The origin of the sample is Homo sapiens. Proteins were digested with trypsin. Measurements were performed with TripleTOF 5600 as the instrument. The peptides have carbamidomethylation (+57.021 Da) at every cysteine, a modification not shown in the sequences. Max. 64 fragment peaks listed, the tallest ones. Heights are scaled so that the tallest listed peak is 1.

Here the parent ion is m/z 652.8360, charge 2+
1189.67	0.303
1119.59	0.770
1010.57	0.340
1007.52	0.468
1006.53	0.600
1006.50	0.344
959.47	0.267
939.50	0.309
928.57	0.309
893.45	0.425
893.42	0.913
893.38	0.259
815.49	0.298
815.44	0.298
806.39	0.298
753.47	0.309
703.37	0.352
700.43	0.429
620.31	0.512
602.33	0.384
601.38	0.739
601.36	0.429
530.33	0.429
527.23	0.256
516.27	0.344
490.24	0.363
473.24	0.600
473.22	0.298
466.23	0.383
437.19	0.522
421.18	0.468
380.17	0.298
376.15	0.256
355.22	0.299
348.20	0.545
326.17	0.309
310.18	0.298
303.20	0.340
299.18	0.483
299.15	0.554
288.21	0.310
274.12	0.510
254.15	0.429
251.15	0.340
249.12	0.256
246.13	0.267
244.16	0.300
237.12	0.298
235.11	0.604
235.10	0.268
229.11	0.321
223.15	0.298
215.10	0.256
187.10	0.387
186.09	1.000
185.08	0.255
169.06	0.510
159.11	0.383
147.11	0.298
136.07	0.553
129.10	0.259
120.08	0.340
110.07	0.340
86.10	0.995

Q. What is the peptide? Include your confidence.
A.
1) GQLLSWFYYK (prob. 0.99)

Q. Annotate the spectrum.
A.
ion	m/z
L/I immonium	86.10
F immonium	120.08
y1-H2O	129.10
b2-NH3	169.06
b2	186.09
y2	310.18
y3	473.24
y4	620.31
y5	806.39
y6	893.42
y7	1006.50
y8	1119.59

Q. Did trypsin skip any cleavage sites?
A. No site was missed.